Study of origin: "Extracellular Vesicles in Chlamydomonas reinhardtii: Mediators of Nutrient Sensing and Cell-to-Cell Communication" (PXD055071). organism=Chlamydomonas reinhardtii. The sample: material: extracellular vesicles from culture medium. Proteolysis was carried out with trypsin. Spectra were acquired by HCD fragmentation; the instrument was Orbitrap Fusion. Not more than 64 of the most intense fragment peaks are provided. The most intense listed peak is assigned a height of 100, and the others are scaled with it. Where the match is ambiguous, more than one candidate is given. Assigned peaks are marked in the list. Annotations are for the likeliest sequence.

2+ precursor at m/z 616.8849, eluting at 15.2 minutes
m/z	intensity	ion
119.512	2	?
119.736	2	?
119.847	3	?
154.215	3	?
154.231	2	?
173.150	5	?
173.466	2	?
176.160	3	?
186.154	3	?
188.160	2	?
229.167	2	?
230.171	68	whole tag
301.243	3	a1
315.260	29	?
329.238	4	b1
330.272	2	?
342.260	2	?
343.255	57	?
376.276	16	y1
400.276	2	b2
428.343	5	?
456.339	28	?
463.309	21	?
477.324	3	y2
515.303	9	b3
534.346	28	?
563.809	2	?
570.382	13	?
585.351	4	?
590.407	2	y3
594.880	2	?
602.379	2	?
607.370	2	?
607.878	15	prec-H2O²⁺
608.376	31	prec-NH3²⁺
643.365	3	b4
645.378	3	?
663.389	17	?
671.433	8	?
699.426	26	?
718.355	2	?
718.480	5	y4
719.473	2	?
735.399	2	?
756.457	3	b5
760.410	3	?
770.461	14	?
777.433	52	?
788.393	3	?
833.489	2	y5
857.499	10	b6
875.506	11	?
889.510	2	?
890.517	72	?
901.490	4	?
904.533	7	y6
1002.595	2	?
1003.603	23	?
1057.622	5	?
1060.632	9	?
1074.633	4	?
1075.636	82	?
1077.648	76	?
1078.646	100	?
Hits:
* [+229.1629]-VADQLTK[+229.1629], probability 90%
Modified residues: a TMT 6/10/11-plex tag on the N-terminus and a TMT 6/10/11-plex tag on K7 | Monoisotopic mass: 1231.7542 Da | Error: +0.9 ppm | Matched intensity: 20% | From protein: ATP synthase delta chain, chloroplastic (ATPD, Q42687) | Organism: Chlamydomonas reinhardtii | Precursor neutral mass: 1231.755 Da | Stretches of unproven order: none